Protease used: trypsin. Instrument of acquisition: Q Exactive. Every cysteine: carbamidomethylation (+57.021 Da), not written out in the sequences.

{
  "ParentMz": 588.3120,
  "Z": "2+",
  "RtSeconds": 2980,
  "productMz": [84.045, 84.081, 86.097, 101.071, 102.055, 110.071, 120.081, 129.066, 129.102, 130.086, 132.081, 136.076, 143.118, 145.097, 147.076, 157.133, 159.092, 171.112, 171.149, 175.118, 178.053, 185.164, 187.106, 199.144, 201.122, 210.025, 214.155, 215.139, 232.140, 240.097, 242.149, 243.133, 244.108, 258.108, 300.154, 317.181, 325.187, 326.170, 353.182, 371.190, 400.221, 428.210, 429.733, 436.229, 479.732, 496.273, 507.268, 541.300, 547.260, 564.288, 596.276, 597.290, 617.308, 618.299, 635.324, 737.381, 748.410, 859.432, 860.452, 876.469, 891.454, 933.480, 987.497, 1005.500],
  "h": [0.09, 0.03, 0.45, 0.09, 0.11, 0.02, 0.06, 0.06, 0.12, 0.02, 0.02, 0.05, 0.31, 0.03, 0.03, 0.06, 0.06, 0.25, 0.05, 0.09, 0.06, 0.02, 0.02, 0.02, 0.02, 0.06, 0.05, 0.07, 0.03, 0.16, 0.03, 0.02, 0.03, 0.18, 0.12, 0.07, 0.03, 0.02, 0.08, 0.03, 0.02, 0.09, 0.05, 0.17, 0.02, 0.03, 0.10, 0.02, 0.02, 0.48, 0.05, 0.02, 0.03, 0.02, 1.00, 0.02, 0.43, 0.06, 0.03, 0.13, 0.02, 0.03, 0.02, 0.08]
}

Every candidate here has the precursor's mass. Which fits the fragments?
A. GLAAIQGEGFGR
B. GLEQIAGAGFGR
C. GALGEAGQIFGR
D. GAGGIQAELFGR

B: GLEQIAGAGFGR.

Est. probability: 99%
Fragment ions: y7 635.324; y6 564.288; imm. L/I 86.097; y8 748.410; a2 143.118; b2 171.112; internal-EQ 258.108; y4 436.229; internal-EQ-H2O 240.097; y9 876.469; b3 300.154; imm. E 102.055; y5 507.268; b4 428.210; imm. E-H2O 84.045; y1 175.118; imm. Q 101.071; internal-LEQ-H2O 353.182; y10 1005.500; internal-LE-CO 215.139; internal-AG 129.066; imm. F 120.081; y9-NH3 859.432; internal-QI-CO 214.155; internal-QI 242.149; y2 232.140; internal-LEQ 371.190; a4 400.221; internal-LE 243.133; y7-NH3 618.299; y6-NH3 547.260; y10-H2O 987.497; b5 541.300